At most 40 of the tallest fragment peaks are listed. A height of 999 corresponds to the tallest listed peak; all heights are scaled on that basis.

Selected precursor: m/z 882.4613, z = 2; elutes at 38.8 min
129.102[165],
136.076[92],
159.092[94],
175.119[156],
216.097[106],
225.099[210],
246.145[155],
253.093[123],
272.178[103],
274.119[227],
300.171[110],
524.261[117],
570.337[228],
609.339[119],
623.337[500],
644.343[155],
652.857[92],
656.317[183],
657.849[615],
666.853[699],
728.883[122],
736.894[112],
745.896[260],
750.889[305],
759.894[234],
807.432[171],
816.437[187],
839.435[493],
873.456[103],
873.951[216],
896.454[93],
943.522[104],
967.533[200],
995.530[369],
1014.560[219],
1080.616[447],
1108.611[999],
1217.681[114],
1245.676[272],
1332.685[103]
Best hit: GGVSLRPGDGVIHSWLN (confident)
PTMs: none
Chemical formula: C78H122N24O23
Precursor mass error: -1.9 ppm
Intensity explained: 81%
Neutral mass: 1762.908 Da
Peptide ends: one end was not made by the enzyme
Residues the ladder does not order: G1-R6, P7-D9
Fragment annotation: imm. W 159.092 | HS internal 225.099 | y(2)+ 246.145 | WL-CO internal 272.178 | SW internal 274.119 | WL internal 300.171 | IHSW internal 524.261 | b(6)+ 570.337 | b(13)++ 623.337 | y(5)+ 656.317 | b(14)-H2O++ 657.849 | b(14)++ 666.853 | b(15)-H2O++ 750.889 | b(15)++ 759.894 | b(16)-H2O++ 807.432 | b(16)++ 816.437 | b(9)+ 839.435 | parent-H2O++ 873.456 | parent-NH3++ 873.951 | b(10)+ 896.454 | a(11)+ 967.533 | b(11)+ 995.530 | a(12)+ 1080.616 | b(12)+ 1108.611 | a(13)+ 1217.681 | b(13)+ 1245.676 | b(14)+ 1332.685

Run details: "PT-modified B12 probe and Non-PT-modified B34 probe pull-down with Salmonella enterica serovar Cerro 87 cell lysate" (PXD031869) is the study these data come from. Source species: Salmonella enterica subsp. enterica serovar Cerro. The sample: strain: Cerro 87; material: cell lysate pull-down; medium: LB; treatment: PT-modified DNA probe B12 pull-down. Cleaved with trypsin. Spectrometer: Q Exactive.